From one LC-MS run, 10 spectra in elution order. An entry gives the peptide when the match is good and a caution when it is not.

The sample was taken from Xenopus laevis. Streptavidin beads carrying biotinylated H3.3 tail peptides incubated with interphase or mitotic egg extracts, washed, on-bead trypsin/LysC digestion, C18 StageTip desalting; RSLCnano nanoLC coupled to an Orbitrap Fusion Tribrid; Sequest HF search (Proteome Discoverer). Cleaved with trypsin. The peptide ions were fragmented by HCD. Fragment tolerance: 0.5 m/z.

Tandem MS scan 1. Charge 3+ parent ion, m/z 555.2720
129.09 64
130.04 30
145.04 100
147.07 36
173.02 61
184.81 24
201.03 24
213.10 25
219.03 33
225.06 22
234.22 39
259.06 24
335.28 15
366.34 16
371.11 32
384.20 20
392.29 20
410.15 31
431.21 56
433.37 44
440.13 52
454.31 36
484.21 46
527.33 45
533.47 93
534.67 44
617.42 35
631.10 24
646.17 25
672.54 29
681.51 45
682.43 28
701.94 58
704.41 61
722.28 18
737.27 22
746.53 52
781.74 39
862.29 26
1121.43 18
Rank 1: TAEELNTDKGLEESK [fairly high]
Mods: none
Theoretical neutral mass: 1662.7948 Da
Assignments: 147.07 [y1 +K], 234.22 [y2 +S], 617.42 [y11²⁺], 746.53 [y13²⁺ +EE], 781.74 [y14²⁺ +A], 173.02 [b2 +TA], 431.21 [b4 +EE], 129.09 [y1-H2O], 737.27 [y13-H2O²⁺], 145.04 [a2]

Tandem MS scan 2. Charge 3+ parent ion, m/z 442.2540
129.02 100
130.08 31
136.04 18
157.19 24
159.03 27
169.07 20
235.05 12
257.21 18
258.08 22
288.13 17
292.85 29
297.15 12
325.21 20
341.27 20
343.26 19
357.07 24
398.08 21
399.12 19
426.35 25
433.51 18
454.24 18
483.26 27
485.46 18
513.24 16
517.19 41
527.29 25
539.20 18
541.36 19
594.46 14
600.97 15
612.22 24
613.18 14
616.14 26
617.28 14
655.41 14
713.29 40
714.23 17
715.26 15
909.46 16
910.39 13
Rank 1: TGEKPVPVEQIK [fairly high]
Mods: none
Theoretical neutral mass: 1323.7398 Da
Assignments: 517.19 [y4], 616.14 [y5 +V], 713.29 [y6 +P], 357.07 [y6²⁺], 909.46 [y8 +PV], 159.03 [b2 +TG], 288.13 [b3 +E], 513.24 [b5 +KP], 257.21 [b5²⁺], 129.02 [y1-H2O], 398.08 [b4-H2O], 612.22 [b6 or y11²⁺], 714.23 [y6 isotope]

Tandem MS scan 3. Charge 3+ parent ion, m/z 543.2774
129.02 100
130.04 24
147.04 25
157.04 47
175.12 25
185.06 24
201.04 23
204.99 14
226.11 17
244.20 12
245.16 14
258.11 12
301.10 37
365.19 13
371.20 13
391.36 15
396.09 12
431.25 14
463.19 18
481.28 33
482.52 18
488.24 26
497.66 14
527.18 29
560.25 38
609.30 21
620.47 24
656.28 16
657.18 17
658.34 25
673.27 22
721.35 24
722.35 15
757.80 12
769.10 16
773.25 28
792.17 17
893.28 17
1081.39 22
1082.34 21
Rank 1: FGLASASTTTEETGKK [high]
Mods: none
Theoretical neutral mass: 1626.8101 Da
Assignments: 147.04 [y1 +K], 792.17 [y7], 893.28 [y8 +T], 497.66 [y9²⁺ +T], 1081.39 [y10 +S], 620.47 [y12²⁺ +SA], 656.28 [y13²⁺ +A], 204.99 [b2 +FG], 129.02 [y1-H2O], 258.11 [y2-NH3], 673.27 [y6-H2O], 371.20 [b4-H2O]

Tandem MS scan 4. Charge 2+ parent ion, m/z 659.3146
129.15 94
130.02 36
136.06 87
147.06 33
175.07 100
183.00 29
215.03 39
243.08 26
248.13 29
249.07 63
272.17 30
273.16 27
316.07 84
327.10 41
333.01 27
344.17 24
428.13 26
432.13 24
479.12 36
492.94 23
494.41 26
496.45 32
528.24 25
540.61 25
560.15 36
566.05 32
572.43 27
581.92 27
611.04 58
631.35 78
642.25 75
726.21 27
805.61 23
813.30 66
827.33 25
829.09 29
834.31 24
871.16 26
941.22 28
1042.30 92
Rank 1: unassigned

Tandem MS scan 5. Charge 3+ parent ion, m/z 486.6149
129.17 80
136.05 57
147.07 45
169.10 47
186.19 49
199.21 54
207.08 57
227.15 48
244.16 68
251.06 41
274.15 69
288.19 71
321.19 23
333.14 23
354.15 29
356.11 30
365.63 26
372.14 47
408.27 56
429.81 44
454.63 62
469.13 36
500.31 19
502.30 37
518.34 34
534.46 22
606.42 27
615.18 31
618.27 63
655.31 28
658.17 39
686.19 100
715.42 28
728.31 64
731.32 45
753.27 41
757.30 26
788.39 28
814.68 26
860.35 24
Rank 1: no reliable match

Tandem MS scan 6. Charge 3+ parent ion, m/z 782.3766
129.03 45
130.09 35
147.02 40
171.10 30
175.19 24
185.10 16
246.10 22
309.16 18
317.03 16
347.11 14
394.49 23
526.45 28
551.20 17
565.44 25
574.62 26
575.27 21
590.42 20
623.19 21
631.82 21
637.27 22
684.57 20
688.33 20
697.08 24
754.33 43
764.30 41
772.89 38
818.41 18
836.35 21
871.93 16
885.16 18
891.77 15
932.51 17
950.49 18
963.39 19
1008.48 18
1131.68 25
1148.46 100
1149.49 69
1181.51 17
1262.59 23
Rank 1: no peptide assigned

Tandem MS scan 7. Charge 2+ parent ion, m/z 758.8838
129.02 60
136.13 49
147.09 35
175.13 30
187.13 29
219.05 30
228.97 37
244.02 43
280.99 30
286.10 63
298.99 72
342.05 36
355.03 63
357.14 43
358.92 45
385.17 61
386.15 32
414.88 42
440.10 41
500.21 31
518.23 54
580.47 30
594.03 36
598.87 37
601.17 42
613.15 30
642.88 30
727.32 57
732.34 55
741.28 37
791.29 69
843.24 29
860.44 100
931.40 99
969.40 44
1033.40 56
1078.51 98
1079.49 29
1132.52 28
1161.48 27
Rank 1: VGEVVNQPMM[+15.9949]VAAR [low] / VGEVVNQPM[+15.9949]MVAAR [very low]
Assignments (top candidate): 175.13 [y1 +R], 791.29 [y7], 1033.40 [y9 +NQ], 1132.52 [y10 +V], 286.10 [b3 +VGE], 385.17 [b4 +V], 129.02 [a2]

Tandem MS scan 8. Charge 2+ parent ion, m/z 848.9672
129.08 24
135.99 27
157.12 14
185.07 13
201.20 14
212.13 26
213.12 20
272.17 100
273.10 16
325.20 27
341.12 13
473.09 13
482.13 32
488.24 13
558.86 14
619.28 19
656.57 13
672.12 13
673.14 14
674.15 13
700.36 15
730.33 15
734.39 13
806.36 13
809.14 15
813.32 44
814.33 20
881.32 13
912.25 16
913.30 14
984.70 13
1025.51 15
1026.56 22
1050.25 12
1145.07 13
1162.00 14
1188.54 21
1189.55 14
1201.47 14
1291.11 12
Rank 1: ALPNLYLVPSELDPR [fairly high]
Mods: none
Theoretical neutral mass: 1695.9196 Da
Assignments: 272.17 [y2 +PR], 813.32 [y7], 1025.51 [y9 +LV], 1188.54 [y10 +Y], 185.07 [b2 +AL], 482.13 [y4-H2O], 157.12 [a2 or y1-H2O], 135.99 [imm Y], 814.33 [y7 isotope], 1189.55 [y10 isotope]

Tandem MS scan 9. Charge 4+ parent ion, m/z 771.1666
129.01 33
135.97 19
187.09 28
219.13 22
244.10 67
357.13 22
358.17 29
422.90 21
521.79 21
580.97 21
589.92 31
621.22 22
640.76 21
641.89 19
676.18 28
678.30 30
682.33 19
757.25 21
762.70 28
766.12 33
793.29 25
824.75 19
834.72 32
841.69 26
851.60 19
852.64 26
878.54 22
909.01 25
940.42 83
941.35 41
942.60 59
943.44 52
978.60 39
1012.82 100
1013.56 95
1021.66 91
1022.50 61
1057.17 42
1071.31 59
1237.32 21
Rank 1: FVIRNIVEAAAVRDISEASVFDSYALPK isolated at M+1 [fairly high]
Mods: none
Theoretical neutral mass: 3079.6342 Da
Assignments: 244.10 [y2 +PK], 357.13 [y3 +L], 678.30 [y6 +SYA], 793.29 [y7 +D], 940.42 [y8 +F], 521.79 [b9²⁺], 834.72 [b15²⁺], 942.60 [b17²⁺ +SE], 1021.66 [b19²⁺ +AS], 1071.31 [b20²⁺ +V], 909.01 [b25³⁺], 129.01 [y1-H2O], 219.13 [a2], 135.97 [imm Y], 941.35 [y8 isotope]

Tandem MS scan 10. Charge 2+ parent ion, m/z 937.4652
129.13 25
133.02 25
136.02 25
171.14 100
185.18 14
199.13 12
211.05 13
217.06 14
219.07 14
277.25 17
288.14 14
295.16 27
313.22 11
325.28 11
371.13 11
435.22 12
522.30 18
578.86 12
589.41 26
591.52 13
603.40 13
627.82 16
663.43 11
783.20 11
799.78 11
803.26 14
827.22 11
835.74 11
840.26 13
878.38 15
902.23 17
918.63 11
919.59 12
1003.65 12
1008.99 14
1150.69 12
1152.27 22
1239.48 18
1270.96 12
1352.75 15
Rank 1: none found